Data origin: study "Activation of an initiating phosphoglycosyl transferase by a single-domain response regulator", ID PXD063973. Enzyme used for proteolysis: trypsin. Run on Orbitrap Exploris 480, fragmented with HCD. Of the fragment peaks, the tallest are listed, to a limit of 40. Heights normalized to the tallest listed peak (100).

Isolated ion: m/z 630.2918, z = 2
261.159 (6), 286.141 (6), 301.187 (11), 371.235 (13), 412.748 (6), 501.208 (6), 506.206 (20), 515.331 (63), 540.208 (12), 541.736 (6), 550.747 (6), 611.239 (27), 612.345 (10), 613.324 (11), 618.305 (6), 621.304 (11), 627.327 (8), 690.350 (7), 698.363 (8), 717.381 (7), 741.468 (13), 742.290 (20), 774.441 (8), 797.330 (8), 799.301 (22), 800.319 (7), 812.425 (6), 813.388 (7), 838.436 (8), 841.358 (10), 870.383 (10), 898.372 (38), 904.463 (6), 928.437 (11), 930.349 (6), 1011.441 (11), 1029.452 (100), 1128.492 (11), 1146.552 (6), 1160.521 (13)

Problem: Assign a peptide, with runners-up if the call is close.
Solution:
  VMTDDAHAMGVL [99%]

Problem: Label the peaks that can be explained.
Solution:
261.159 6 none
286.141 6 none
301.187 11 none
371.235 13 none
412.748 6 none
501.208 6 none
506.206 20 b_10-18(2+)
515.331 63 none
540.208 12 none
541.736 6 none
550.747 6 none
611.239 27 none
612.345 10 none
613.324 11 none
618.305 6 none
621.304 11 none
627.327 8 y_6
690.350 7 none
698.363 8 y_7
717.381 7 none
741.468 13 none
742.290 20 none
774.441 8 none
797.330 8 none
799.301 22 none
800.319 7 none
812.425 6 none
813.388 7 y_8
838.436 8 none
841.358 10 b_8
870.383 10 none
898.372 38 none
904.463 6 none
928.437 11 y_9
930.349 6 none
1011.441 11 y_10-18
1029.452 100 y_10
1128.492 11 b_11
1146.552 6 none
1160.521 13 y_11